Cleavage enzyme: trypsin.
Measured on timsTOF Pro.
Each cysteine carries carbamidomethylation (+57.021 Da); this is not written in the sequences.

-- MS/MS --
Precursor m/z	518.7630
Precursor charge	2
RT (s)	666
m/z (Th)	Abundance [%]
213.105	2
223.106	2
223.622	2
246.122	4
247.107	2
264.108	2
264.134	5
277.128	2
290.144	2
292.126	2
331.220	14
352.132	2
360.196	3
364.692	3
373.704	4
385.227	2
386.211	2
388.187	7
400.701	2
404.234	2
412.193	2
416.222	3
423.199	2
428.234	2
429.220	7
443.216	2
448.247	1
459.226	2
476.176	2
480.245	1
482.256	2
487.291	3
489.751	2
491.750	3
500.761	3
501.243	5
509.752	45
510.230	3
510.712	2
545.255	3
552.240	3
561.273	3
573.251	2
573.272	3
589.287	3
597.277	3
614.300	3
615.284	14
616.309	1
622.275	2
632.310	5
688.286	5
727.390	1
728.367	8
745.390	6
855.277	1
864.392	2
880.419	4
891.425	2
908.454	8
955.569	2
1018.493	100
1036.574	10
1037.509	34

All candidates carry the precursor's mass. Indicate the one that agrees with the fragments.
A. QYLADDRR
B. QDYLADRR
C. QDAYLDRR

Option A.

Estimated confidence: 0.99
Ions assigned: 331.22 y2, 561.27 y4, 632.31 y5, 745.39 y6, 908.45 y7, 292.13 b2, 428.23 y3-H2O, 429.22 y3-NH3, 614.30 y5-H2O, 615.28 y5-NH3, 727.39 y6-H2O, 728.37 y6-NH3, 364.69 y6-NH3++, 891.43 y7-NH3, 388.19 b3-NH3, 459.23 b4-NH3, 573.27 b5-H2O, 688.29 b6-H2O, 264.13 a2, 509.75 p-H2O++